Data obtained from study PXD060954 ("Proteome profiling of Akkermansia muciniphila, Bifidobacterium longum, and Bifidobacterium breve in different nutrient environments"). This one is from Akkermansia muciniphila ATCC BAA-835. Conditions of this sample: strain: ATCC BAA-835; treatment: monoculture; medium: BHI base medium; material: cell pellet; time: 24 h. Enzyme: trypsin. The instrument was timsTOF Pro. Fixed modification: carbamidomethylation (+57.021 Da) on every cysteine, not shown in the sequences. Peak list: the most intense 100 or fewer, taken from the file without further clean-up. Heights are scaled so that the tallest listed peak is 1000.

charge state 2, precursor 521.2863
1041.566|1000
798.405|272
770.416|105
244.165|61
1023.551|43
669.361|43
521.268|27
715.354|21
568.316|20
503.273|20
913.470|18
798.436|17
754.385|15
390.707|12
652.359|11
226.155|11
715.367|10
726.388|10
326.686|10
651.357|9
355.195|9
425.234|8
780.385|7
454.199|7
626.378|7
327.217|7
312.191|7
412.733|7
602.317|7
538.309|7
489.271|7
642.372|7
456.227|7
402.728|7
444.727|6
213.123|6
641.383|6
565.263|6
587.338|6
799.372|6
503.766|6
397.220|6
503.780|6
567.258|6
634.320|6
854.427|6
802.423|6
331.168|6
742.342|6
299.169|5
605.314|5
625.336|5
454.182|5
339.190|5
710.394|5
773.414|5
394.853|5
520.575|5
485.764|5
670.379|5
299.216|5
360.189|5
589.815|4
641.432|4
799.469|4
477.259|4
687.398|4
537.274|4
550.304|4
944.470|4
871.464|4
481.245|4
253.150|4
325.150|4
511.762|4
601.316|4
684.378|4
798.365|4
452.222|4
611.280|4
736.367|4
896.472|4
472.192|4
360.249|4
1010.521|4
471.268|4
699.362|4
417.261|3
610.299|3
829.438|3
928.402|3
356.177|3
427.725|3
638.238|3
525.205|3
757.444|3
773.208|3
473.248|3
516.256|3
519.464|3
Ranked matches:
- AVRPSGTEPK: 90%
Chemical formula: C44H76N14O15 | Monoisotopic mass: 1040.5615 Da | Precursor error: -3.3 ppm | Matched intensity: 75% | Cleavages seen: 6 of 9 | Protein: Phosphoglucomutase/phosphomannomutase alpha/beta/alpha domain I (Amuc_0155, B2ULV5) | Taxon: Akkermansia muciniphila | Order not shown by the fragments: P4-G6, P9-K10
Ion assignments: y2-18 (226.155), y2 (244.165), a3 (299.216), b3 (327.217), y3-18 (355.195), y3-17 (356.177), b8-18^2+ (390.707), y8-17^2+ (427.725), y9-17^2+ (477.259), y9^2+ (485.764), b6-18 (550.304), b6 (568.316), b7-18 (651.357), b7 (669.361), y7 (715.367), a8 (770.416), b8-18 (780.385), b8 (798.405), y8-17 (854.427), y8 (871.464), p (1041.566)